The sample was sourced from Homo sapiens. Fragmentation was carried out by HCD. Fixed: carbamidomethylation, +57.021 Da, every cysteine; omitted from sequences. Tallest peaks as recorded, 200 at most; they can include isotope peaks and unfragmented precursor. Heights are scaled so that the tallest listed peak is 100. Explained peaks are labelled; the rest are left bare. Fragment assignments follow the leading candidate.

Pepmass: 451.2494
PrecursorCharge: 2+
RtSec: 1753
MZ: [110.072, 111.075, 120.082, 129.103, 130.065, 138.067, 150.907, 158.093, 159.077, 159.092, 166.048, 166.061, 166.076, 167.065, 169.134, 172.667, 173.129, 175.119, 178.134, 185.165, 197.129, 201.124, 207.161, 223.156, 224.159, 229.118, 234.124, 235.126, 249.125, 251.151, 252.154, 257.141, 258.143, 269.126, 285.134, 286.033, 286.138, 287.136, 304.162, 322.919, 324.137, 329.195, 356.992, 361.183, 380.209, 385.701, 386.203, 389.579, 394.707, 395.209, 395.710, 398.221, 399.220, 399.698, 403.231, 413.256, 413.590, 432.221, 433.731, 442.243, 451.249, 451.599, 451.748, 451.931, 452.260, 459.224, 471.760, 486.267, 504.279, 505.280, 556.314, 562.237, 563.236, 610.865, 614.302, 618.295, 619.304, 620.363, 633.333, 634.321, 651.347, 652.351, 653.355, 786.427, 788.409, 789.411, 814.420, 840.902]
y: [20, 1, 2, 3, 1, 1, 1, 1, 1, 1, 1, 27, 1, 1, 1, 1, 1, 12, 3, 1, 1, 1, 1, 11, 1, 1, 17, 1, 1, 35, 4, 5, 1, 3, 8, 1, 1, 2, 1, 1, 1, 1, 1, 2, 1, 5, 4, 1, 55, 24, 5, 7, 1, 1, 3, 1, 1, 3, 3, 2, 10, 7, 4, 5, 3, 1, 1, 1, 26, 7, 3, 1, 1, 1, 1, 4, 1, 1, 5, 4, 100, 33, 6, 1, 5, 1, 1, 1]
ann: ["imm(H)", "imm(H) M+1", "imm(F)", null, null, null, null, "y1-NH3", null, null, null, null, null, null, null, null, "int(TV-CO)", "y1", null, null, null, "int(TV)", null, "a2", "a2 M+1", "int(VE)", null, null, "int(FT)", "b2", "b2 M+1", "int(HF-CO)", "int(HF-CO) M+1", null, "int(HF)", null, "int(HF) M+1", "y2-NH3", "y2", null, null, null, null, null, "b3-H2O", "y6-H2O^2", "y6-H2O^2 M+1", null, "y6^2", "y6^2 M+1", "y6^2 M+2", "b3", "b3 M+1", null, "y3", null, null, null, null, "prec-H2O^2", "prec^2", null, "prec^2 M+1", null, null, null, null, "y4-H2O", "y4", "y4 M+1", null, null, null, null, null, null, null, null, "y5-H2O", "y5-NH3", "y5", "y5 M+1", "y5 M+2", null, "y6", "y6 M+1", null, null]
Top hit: IHFTVER (prob. 0.99)
Molecular formula: C41H64N12O11 | Calculated monoisotopic mass: 900.4818 Da | Precursor error: +2.8 ppm | Species: Homo sapiens | Residues the ladder does not order: none